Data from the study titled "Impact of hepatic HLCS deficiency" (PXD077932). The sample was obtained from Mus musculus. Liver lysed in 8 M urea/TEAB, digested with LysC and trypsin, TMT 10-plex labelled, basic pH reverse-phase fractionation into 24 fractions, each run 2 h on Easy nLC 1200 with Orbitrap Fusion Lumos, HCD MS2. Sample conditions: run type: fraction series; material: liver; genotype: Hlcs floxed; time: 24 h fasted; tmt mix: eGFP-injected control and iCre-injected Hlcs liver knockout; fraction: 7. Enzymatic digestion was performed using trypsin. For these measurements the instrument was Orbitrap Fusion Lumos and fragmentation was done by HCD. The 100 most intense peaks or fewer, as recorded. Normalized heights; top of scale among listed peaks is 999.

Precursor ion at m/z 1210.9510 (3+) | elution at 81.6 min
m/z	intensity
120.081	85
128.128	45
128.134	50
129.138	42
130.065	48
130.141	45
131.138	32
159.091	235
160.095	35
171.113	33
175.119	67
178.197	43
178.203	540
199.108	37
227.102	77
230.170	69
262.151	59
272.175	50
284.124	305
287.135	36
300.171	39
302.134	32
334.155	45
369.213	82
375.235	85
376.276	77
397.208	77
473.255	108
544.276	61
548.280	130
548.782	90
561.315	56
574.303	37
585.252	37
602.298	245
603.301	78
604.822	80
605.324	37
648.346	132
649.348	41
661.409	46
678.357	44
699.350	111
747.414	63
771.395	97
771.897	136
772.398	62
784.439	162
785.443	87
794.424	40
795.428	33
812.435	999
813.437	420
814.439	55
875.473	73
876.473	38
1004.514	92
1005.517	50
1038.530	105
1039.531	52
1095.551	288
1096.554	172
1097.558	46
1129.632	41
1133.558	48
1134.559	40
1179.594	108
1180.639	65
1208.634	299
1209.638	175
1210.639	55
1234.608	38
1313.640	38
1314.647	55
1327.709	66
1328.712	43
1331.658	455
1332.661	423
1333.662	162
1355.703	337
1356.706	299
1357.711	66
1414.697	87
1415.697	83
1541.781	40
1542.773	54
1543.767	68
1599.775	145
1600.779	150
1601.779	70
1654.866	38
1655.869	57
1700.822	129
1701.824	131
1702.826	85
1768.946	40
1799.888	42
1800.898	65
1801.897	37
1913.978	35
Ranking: {"(+229.16)-GGEEPLPEGLFWLLVTGQM(+15.99)PTEEQVSWLSR": "99%"}
Molecular formula: C162[13C]4H253N38[15N]O50S
Calculated monoisotopic mass: 3629.8279 Da
Backbone bonds with an ion: 22 of 29
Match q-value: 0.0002
Source protein: Citrate synthase, mitochondrial (Cs, Q9CZU6)
Measured neutral mass: 3629.831 Da
Order not fixed by the main ion series: G1-G2, P7-E8, L14-M19
What each peak is: y1 = 175.119 | y2 = 262.151 | y3 = 375.235 | y4 = 561.315 | y5 = 648.346 | y6 = 747.414 | y7 = 875.473 | y8 = 1004.514 | y9 = 1133.558 | y10 = 1234.608 | y11 = 1331.658 | y28+++ = 1096.554 | b3 = 473.255 | b4 = 602.298 | b5 = 699.350 | b6 = 812.435 | b8 = 1038.530 | b9 = 1095.551 | b10 = 1208.634 | b11 = 1355.703 | b12 = 1541.781 | b13 = 1654.866 | y11-H2O = 1313.640 | y12-CH4SO = 1414.697 | y14-CH4SO = 1599.775 | y15-CH4SO = 1700.822 | y16-CH4SO = 1799.888 | b6-H2O = 794.424 | a4 = 574.303 | a6 = 784.439 | a10 = 1180.639 | a11 = 1327.709 | int. GL = 171.113 | int. PT = 199.108 | int. EP = 227.102 | int. WL-CO = 272.175 | int. PEG = 284.124 | int. TGQ = 287.135 | int. WL = 300.171 | int. FW = 334.155 | int. LPEG = 397.208 | int. PEGLF = 544.276 | int. PTEEQ = 585.252 | imm(F) = 120.081 | imm(W) = 159.091 | intact tag = 230.170 | reporter ion = 128.128 | reporter ion = 128.134 | reporter ion = 129.138 | reporter ion = 130.141 | reporter ion = 131.138 | imm(W) iso1 = 160.095 | b4 iso1 = 603.301 | y5 iso1 = 649.348 | a6 iso1 = 785.443 | b6-H2O iso1 = 795.428 | b6 iso1 = 813.437 | b6 iso2 = 814.439 | y7 iso1 = 876.473 | y8 iso1 = 1005.517 | b8 iso1 = 1039.531 | y9 iso1 = 1134.559 | b10 iso1 = 1209.638 | b10 iso2 = 1210.639 | y11-H2O iso1 = 1314.647 | a11 iso1 = 1328.712 | y11 iso1 = 1332.661 | y11 iso2 = 1333.662 | b11 iso1 = 1356.706 | b11 iso2 = 1357.711 | y12-CH4SO iso1 = 1415.697 | b12 iso1 = 1542.773 | b12 iso2 = 1543.767 | y14-CH4SO iso1 = 1600.779 | y14-CH4SO iso2 = 1601.779 | b13 iso1 = 1655.869 | y15-CH4SO iso1 = 1701.824 | y15-CH4SO iso2 = 1702.826 | y16-CH4SO iso1 = 1800.898 | y16-CH4SO iso2 = 1801.897